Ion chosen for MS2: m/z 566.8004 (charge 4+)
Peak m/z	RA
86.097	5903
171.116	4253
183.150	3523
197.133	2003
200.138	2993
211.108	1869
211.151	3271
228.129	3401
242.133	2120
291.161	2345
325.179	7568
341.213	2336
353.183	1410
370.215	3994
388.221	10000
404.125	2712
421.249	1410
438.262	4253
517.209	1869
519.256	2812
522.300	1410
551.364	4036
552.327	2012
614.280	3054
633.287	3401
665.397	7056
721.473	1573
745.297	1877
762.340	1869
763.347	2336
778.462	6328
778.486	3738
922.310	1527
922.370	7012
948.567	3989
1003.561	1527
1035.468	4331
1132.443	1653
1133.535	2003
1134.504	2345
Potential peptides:
  LNLPINIIGLAPLC[Carbamidomethyl]ENMPSGK (0.99)
Chemical formula: C100H170N26O29S2
Theoretical neutral mass: 2263.2068 Da
Error: -15.2 ppm
Cleavages seen: 10 of 20
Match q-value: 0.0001
Source protein: Cytosol aminopeptidase (LAP3, P28838)
Precursor neutral mass: 2263.172 Da
Peak annotations: y3 = 291.161, y4 = 388.221, y5 = 519.256, y7 = 762.340, y8 = 922.370, y9 = 1035.468, b3 = 341.213, b5 = 551.364, b6 = 665.397, b7 = 778.486, y4-H2O = 370.215, b2-NH3 = 211.108, b4-NH3 = 421.249, a2 = 200.138, LC[Carbamidomethyl]EN internal = 517.209, PLC[Carbamidomethyl]ENM internal = 745.297, immonium L/I = 86.097

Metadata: The biological material was derived from Homo sapiens. Recorded for this sample: strain: 201B7 induced pluripotent stem cell line (passage 32); material: cell lysate tryptic digest. Digestion protease: trypsin. Recorded on TripleTOF 5600.